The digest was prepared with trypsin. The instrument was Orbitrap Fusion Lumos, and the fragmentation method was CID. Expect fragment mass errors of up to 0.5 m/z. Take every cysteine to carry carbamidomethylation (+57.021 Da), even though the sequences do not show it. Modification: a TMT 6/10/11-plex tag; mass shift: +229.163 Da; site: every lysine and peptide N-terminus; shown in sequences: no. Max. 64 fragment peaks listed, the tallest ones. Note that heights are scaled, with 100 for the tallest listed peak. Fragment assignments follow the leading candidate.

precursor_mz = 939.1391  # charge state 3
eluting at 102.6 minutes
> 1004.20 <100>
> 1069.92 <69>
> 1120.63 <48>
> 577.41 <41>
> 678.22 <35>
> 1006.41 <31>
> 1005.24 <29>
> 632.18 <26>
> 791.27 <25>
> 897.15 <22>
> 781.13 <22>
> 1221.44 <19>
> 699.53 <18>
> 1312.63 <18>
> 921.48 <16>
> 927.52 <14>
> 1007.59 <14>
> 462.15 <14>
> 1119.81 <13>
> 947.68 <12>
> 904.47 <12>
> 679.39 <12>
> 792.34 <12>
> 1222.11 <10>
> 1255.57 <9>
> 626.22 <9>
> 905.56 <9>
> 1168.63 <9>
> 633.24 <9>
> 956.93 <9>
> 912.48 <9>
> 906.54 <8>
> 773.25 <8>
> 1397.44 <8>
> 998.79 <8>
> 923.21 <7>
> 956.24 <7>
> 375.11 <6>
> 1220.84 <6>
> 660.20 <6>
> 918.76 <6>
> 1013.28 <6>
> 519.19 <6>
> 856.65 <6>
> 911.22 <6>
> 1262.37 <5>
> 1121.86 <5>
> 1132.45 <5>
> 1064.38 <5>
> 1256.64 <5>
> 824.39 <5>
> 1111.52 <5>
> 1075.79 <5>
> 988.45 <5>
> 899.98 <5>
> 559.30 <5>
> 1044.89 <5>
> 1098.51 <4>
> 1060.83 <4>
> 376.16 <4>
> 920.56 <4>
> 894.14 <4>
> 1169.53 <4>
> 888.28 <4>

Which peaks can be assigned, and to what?
375.11	y3
462.15	y4
519.19	b3
559.30	y5-18
577.41	y5
632.18	b4
633.24	b4 M+1
660.20	y6-18
678.22	y6
679.39	y6 M+1
699.53	b10^2+
773.25	y7-18
781.13	b11^2+
791.27	y7
792.34	y7 M+1
824.39	b12^2+
904.47	y8
956.93	b14^2+
1004.20	b15-18^2+
1006.41	b7
1007.59	b7 M+1
1069.92	b16^2+
1119.81	b17^2+
1168.63	y10 or b18-18^2+
1221.44	b19^2+
1255.57	y11
1256.64	y11 M+1
1397.44	b10

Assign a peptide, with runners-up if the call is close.
SSDIPYNPFFYSYTLLTDSSIR
Est. probability: 0.99

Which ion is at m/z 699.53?
Peak at m/z 699.53, assigned b10^2+: the first 10 residues (SSDIPYNPFF), charge 2+.

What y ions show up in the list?
y3, y4, y5, y6, y7, y8 and y11.